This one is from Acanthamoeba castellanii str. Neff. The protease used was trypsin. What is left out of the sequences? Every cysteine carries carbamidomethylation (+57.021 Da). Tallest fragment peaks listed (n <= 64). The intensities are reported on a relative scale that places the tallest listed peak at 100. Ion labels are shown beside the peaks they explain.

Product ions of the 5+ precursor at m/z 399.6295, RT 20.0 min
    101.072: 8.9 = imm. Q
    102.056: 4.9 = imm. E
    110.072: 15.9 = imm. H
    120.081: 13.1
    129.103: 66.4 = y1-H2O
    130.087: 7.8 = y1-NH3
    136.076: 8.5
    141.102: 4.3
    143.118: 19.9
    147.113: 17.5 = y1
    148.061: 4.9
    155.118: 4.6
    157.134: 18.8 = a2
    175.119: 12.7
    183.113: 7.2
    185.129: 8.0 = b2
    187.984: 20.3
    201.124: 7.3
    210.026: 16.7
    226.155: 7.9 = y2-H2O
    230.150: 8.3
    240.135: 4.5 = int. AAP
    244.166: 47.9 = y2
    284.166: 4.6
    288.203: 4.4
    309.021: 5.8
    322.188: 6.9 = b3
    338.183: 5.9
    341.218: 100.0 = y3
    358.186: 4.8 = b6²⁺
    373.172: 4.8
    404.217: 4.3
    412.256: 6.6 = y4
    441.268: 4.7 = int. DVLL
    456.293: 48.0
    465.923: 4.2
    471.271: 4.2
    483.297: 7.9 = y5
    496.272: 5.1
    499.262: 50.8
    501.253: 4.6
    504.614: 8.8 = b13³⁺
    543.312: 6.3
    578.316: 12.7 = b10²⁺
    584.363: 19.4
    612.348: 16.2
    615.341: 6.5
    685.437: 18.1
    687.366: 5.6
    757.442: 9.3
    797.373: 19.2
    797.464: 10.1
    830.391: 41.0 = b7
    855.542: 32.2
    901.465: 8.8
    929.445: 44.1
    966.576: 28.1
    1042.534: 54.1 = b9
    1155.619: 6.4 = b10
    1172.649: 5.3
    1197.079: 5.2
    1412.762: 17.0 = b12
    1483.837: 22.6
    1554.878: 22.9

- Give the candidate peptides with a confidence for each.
  #1 ALHQQHDVLLKEVAAPPK (confidence 99%)

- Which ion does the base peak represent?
  The peak at m/z 341.218 is y3: the last 3 residues (PPK), charge 1+.

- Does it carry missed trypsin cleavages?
  1, on the C-terminal side of K11.